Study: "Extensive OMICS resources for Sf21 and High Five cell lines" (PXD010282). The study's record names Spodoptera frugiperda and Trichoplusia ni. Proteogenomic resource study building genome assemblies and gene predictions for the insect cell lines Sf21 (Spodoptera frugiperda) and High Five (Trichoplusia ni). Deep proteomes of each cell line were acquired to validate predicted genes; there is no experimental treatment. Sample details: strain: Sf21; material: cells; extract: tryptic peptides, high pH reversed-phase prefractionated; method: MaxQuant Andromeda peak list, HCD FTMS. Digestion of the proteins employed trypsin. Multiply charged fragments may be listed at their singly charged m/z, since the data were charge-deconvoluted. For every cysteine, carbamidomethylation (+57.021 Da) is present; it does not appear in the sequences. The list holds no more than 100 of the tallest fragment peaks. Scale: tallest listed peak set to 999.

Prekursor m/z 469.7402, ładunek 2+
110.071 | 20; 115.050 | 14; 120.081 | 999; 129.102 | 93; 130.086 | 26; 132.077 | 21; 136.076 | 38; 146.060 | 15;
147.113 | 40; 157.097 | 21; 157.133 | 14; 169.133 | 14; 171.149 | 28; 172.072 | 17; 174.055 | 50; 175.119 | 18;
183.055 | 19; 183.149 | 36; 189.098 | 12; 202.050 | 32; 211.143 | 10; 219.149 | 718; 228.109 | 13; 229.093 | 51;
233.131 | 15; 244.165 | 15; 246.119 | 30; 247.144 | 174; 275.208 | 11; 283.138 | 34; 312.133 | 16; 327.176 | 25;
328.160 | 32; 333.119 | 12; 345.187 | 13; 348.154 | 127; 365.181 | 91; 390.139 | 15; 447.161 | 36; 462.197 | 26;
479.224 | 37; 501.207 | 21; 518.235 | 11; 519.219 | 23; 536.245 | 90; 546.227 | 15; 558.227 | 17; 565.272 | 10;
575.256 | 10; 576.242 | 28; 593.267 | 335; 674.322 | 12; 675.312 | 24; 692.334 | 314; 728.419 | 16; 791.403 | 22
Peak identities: 115.050 -> int. GG; 120.081 -> imm. F; 129.102 -> y1-H2O; 130.086 -> y1-NH3; 147.113 -> y1; 157.097 -> int. VG; 172.072 -> int. GN; 219.149 -> a2; 229.093 -> int. GGN; 247.144 -> b2; 328.160 -> int. VGGN; 333.119 -> int. NW[Dioxidation]; 348.154 -> y2-NH3; 365.181 -> y2; 390.139 -> int. GNW[Dioxidation]; 447.161 -> int. GGNW[Dioxidation]; 462.197 -> y3-NH3; 479.224 -> y3; 518.235 -> y4-H2O; 519.219 -> y4-NH3; 536.245 -> y4; 576.242 -> y5-NH3; 593.267 -> y5; 675.312 -> y6-NH3; 692.334 -> y6; 791.403 -> y7
Top candidate: FVVGGNW[Dioxidation]K
How sure: fairly confident
Calculated mass: 937.4658 Da
Precursor error: +0.1 ppm
Backbone bonds with an ion: 7 of 7
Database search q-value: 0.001
Neutral mass: 937.466 Da
Order not shown by the fragments: none